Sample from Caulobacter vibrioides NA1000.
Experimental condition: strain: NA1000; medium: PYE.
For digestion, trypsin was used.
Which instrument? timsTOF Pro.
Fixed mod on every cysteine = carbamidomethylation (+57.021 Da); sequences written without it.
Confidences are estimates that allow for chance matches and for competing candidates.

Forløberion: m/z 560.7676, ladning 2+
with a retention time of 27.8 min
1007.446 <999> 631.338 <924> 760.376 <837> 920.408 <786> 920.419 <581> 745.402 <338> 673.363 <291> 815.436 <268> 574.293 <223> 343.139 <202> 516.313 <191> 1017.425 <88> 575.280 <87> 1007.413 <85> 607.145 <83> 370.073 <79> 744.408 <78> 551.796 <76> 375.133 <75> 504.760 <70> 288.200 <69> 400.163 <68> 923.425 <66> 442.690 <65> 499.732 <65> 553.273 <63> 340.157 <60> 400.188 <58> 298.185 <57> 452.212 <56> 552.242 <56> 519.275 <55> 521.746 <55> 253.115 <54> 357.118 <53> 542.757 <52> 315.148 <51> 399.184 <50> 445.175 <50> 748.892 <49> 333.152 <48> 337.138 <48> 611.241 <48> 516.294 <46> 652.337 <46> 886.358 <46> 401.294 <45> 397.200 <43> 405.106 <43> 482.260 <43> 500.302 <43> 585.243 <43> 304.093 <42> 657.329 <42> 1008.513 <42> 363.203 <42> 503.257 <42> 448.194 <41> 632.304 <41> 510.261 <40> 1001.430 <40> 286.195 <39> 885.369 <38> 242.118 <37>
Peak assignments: y2 = 288.200, b3-H2O = 343.139, y3 = 401.294, internal CED = 405.106, y4 = 516.313, y5 = 631.338, y6 = 760.376, y7 = 920.419, y8 = 1007.446
Assignment: LSCEDDLLR, 99%
Calculated monoisotopic mass: 1119.5230 Da; Intensity explained: 46%; Backbone bonds with an ion: 7 of 8; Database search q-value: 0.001; Source protein: Protein translocase subunit SecA (secA, B8H392); Position in protein: 600-608; Observed mass: 1119.521 Da; Termini: one end was not made by the enzyme; Stretches of unproven order: L8-R9